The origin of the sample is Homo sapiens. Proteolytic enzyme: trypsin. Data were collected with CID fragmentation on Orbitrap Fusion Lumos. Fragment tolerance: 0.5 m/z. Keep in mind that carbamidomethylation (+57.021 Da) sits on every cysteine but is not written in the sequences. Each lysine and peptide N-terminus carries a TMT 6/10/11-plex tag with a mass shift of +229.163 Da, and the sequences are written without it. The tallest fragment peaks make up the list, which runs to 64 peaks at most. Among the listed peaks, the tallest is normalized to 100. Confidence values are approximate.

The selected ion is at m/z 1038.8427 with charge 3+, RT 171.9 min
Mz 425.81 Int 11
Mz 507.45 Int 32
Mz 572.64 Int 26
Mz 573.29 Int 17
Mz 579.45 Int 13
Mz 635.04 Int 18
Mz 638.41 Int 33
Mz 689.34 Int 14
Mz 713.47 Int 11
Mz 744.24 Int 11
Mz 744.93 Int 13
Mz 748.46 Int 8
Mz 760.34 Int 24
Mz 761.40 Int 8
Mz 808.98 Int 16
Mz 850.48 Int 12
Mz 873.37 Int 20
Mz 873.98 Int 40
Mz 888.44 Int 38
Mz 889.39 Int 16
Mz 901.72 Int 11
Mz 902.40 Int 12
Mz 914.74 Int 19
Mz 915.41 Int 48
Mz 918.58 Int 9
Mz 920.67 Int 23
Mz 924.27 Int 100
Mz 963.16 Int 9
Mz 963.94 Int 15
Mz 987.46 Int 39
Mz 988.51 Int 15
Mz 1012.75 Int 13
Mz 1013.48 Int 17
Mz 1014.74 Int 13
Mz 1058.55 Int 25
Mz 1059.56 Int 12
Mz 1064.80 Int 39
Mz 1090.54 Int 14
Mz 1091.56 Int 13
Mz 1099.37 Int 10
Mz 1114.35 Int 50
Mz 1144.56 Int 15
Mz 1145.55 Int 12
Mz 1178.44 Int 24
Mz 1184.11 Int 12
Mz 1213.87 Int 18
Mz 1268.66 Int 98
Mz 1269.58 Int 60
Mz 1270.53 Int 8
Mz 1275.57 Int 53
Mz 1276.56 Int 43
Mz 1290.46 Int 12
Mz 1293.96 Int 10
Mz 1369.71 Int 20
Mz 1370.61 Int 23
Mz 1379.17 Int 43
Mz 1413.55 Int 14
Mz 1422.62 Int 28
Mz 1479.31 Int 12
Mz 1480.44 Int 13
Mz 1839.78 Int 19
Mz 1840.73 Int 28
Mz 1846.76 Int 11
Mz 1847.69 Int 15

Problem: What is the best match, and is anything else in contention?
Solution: PLLCHYMMPDEETPLAVQACGLSPR 99%

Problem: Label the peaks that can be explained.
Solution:
425.81,b5++
507.45,b6++
573.29,b7++
635.04,y12++
638.41,b8++
689.34,y6+
713.47,b4+
744.24,b10++
760.34,y7+
761.40,y7+ iso1
808.98,b11++
850.48,b5+
873.37,b12++
888.44,y8+
889.39,y8+ iso1
920.67,y17++
924.27,b13++
987.46,y9+
988.51,y9+ iso1
1013.48,b6+
1058.55,y10+
1059.56,y10+ iso1
1064.80,b16++
1114.35,b17++
1144.56,b7+
1145.55,b7+ iso1
1178.44,b18++
1213.87,b19++
1268.66,y12+
1269.58,y12+ iso1
1275.57,b8+
1276.56,b8+ iso1
1293.96,b20++
1369.71,y13+
1422.62,b23++
1839.78,y17+
1846.76,b13+
1847.69,b13+ iso1

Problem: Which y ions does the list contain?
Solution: y6, y7, y8, y9, y10, y12, y13 and y17.